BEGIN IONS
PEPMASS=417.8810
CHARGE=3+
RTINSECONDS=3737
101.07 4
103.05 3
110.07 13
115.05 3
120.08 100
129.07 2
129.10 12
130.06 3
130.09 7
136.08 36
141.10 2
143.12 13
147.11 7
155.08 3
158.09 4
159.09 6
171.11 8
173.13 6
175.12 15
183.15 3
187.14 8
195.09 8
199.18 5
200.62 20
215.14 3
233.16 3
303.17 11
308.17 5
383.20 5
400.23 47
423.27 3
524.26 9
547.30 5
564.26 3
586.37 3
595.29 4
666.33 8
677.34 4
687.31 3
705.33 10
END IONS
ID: GHISFYFPGAR
Match confidence: high
Runners-up: n/a
Formula: C60H82N16O14
Intensity explained: 73%
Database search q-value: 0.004
Measured neutral mass: 1250.621 Da
Order not shown by the fragments: G1-H2, S4-Y6, G9-A10
Annotation:
120.08 → immonium F
400.23 → y4
136.08 → immonium Y
200.62 → y4^2
175.12 → y1
110.07 → immonium H
303.17 → y3
705.33 → b6
524.26 → b5-H2O
195.09 → b2
383.20 → y4-NH3
308.17 → b3
547.30 → y5
677.34 → a6
101.07 → internal GA-CO
158.09 → y1-NH3
155.08 → internal PG
687.31 → b6-H2O
129.07 → internal GA

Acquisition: Organism of origin: Arabidopsis thaliana. Experimental condition: material: seedling; treatment: dexamethasone (DEX); dose: 10 uM; time: 6 h; medium: Murashige and Skoog medium; extract: ubiquitin remnant (K-ε-GG) peptide immunoprecipitation. The proteins were cleaved with trypsin. Spectra from Q Exactive Plus, fragmentation method HCD.